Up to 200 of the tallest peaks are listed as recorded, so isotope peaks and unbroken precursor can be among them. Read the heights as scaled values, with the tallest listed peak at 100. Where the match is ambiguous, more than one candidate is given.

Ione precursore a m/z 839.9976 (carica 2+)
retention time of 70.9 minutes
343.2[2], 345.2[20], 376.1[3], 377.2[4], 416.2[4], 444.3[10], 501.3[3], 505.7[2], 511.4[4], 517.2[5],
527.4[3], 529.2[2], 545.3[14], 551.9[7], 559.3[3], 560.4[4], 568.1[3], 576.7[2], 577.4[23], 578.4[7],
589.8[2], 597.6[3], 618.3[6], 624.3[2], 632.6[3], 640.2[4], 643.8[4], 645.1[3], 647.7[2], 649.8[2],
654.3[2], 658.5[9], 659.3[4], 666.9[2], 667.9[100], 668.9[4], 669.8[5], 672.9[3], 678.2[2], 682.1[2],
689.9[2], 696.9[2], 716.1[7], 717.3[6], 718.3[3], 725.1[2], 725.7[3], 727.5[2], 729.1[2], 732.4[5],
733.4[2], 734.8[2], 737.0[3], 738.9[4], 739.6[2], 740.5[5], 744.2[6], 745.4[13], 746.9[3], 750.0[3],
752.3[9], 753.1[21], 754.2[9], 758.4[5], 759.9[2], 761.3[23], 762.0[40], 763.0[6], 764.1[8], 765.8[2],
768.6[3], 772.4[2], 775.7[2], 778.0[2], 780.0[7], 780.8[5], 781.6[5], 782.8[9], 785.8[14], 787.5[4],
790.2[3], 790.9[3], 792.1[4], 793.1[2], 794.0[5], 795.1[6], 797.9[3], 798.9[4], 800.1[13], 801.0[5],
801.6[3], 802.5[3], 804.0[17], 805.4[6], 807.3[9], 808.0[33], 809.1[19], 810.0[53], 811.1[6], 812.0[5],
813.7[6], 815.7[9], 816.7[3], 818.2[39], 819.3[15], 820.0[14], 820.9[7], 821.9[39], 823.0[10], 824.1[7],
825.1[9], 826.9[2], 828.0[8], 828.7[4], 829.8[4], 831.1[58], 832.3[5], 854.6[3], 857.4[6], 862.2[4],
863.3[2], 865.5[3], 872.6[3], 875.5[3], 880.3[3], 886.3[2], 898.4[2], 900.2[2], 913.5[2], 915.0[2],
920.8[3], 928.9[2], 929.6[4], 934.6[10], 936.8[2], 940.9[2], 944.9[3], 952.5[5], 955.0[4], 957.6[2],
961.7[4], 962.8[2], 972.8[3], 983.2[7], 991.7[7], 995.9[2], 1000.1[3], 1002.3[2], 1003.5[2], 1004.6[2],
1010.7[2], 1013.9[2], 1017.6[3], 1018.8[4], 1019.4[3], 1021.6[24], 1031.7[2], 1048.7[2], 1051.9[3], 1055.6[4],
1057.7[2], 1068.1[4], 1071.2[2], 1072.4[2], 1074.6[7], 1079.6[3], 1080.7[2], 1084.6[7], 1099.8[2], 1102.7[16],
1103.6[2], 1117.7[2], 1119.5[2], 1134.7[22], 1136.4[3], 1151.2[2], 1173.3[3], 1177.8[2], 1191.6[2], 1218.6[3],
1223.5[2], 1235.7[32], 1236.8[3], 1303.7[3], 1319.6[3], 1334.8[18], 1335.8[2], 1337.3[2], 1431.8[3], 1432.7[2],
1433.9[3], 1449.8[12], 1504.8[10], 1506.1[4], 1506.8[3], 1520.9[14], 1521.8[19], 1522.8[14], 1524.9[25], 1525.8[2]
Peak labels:
577.4 → y5
934.6 → y6
1021.6 → y7
1134.7 → y8
1235.7 → y9
1334.8 → y10
667.9 → y10 2+
345.2 → b1
444.3 → b2
545.3 → b3
658.5 → b4
745.4 → b5
1102.7 → b6
1433.9 → b9
1504.8 → b10
753.1 → b10 2+
559.3 → y5-H2O
1004.6 → y7-NH3
527.4 → b3-H2O
416.2 → a2
831.1 → precursor-H2O 2+
578.4 → y5 M+1
1103.6 → b6 M+1
1236.8 → y9 M+1
1335.8 → y10 M+1
Putative peptide: [+229.1629]-DVTLSK[+229.1629]PSFAR
Est. probability: 99%
Other candidates: none found
Modifications: a TMT 6/10/11-plex tag on the N-terminus and a TMT 6/10/11-plex tag on K6 | Calculated mass: 1677.9820 Da | Precursor error: -0.8 ppm | Cleavages seen: 8 of 10 | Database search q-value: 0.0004 | Protein's organism: Homo sapiens | Precursor neutral mass: 1677.981 Da | Order not fixed by the main ion series: P7-F9

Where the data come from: This one is from Homo sapiens. Recorded for this sample: fraction: 17. The proteins were cleaved with trypsin. Tandem mass spectra were obtained on Orbitrap Fusion Lumos by means of CID fragmentation. Fragment masses are of low resolution, good to about 0.5 m/z.